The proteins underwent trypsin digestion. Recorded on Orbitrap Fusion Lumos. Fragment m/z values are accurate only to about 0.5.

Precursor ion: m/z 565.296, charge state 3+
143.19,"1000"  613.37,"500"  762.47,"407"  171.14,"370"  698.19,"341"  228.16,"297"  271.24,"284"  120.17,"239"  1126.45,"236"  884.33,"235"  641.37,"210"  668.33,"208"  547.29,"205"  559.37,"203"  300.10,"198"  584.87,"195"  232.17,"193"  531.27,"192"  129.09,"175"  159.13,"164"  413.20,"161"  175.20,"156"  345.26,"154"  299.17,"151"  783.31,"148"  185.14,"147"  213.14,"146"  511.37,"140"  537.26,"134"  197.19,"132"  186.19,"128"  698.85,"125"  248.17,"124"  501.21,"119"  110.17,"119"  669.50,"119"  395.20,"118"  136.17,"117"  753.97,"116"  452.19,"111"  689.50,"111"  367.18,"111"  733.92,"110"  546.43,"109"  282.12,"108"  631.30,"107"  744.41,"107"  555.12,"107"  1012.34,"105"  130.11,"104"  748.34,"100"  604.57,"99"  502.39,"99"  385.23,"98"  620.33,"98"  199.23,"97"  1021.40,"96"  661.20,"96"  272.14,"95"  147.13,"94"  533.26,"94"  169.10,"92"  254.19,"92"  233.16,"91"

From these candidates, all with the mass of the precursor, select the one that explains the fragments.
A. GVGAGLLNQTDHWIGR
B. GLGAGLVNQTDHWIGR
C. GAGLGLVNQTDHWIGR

Answer: B

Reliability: high
Fragment matches: 143.19 [a2]; 613.37 [y10 2+]; 762.47 [y14 2+]; 171.14 [b2]; 698.19 [y12 2+]; 228.16 [b3]; 1126.45 [y9]; 884.33 [y7]; 668.33 [y5]; 559.37 [parent-H2O 3+]; 232.17 [y2]; 531.27 [y4]; 159.13 [immonium W]; 175.20 [y1]; 345.26 [y3]; 299.17 [b4]; 783.31 [y6]; 110.17 [immonium H]; 669.50 [y5 isotope]; 733.92 [y13 2+]